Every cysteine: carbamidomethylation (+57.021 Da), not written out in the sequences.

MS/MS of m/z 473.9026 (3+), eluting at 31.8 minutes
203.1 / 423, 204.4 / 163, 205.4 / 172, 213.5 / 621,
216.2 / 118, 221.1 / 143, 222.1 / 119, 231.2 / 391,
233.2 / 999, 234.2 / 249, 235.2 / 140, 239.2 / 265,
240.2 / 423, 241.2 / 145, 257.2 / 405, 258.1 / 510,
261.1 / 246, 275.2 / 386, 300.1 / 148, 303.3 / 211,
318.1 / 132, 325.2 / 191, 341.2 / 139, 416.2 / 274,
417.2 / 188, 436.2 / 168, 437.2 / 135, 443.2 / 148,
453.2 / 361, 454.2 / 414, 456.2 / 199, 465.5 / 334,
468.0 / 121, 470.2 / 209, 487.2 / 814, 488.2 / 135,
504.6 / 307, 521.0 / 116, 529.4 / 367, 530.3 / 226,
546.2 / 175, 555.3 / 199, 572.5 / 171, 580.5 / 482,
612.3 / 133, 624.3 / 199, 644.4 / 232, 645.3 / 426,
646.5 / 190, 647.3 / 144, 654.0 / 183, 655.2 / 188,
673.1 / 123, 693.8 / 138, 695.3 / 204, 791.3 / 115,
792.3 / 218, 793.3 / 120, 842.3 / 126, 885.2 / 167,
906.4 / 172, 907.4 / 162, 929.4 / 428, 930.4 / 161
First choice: LFTESFAHPDQK, very high
Formula: C65H94N16O20 | Precursor error: +2.1 ppm | Matched intensity: 32% | Backbone bonds with an ion: 8 of 11 | Neutral mass: 1418.686 Da | Residues whose order the peaks leave open: T3-E4, P9-D10, Q11-K12
Assignments:
275.2  y2
487.2  y4
624.3  y5
695.3  y6
842.3  y7
929.4  y8
465.5  y8++
580.5  y10++
654.0  y11++
261.1  b2
257.2  y2-H2O
233.2  a2
468.0  prec-H2O+++
488.2  y4 M+1
930.4  y8 M+1

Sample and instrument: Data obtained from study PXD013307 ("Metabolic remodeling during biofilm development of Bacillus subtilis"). The sample was sourced from Bacillus subtilis subsp. subtilis NCIB 3610 = ATCC 6051 = DSM 10. Recorded for this sample: strain: NCIB 3610; material: pellicle biofilm cells; time: 32 h. The digest was prepared with trypsin. These are HCD spectra. Expect fragment mass errors of up to 0.5 m/z.